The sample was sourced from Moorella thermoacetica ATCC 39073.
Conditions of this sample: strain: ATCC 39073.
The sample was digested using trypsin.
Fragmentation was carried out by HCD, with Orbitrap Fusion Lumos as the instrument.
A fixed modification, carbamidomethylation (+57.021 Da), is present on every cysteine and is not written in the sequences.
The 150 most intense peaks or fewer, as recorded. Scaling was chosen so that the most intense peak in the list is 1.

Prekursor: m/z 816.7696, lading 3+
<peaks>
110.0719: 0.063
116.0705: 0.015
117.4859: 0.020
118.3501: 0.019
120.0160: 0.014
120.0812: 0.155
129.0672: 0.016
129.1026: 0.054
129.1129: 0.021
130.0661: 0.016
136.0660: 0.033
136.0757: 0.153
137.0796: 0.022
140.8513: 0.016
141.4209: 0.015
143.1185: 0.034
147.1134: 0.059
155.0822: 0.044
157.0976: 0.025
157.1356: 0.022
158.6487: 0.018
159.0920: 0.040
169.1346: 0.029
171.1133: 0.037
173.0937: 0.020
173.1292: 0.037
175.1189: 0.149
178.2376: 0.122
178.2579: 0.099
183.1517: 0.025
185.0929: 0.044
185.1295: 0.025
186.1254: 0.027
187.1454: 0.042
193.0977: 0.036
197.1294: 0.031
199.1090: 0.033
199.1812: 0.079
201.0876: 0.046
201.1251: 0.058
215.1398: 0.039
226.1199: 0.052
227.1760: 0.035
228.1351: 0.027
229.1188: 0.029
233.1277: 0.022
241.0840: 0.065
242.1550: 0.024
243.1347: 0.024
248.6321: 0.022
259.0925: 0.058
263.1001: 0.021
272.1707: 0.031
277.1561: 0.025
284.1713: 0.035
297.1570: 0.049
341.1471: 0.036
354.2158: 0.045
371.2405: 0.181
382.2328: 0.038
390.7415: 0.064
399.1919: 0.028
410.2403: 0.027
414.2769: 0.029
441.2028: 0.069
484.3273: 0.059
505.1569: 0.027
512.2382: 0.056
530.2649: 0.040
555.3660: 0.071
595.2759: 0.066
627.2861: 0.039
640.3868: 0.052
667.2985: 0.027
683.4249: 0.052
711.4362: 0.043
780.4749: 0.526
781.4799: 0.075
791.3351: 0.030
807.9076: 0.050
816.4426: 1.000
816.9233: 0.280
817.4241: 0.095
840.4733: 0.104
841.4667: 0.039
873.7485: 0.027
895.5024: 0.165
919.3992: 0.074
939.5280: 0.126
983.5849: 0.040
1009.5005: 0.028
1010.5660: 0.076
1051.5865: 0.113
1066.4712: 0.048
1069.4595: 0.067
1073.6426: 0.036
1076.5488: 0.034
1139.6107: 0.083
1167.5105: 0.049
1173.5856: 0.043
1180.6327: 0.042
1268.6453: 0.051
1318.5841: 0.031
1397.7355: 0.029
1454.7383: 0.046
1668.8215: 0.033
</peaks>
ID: YILHLAEVAEEEGVDPQALPVR
How sure: 90%
Modifications: none | Formula: C110H174N28O35 | Calculated monoisotopic mass: 2447.2696 Da | Precursor mass error: +7.1 ppm | Bonds covered: 16 of 21 | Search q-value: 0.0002 | Cleavage: one end was not made by the enzyme
Ions assigned: 780.4749 is y7 | 371.2405 is y3 | 895.5024 is y8 | 136.0757 is imm Y | 175.1189 is y1 | 939.5280 is b8 | 1051.5865 is y10 | 840.4733 is b7 | 1139.6107 is b10 | 199.1812 is int IL-28 | 1010.5660 is b9 | 781.4799 is y7 M+1 | 555.3660 is y5 | 241.0840 is int EE-18 | 390.7415 is y7(2+) | 110.0719 is imm H | 484.3273 is y4 | 259.0925 is int EE | 201.1251 is int EV-28 | 129.1026 is int GV-28 | 683.4249 is y6 | 226.1199 is int PQ | 640.3868 is b5 | 1268.6453 is b11 | 297.1570 is int PQA | 201.0876 is int AE | 1454.7383 is b13 | 354.2158 is y3-17 | 1180.6327 is y11 | 382.2328 is y7-17(2+) | 171.1133 is int VA | 341.1471 is int DPQ | 227.1760 is int IL | 143.1185 is int VA-28 | 1668.8215 is b15 | 197.1294 is int PV | 229.1188 is int EV | 169.1346 is int PV-28 | 186.1254 is y3(2+) | 410.2403 is int PQAL | 157.0976 is int GV | 185.1295 is int LA | 277.1561 is b2 | 157.1356 is int LA-28 | 137.0796 is imm Y M+1 | 129.1129 is imm R | 173.0937 is int AE-28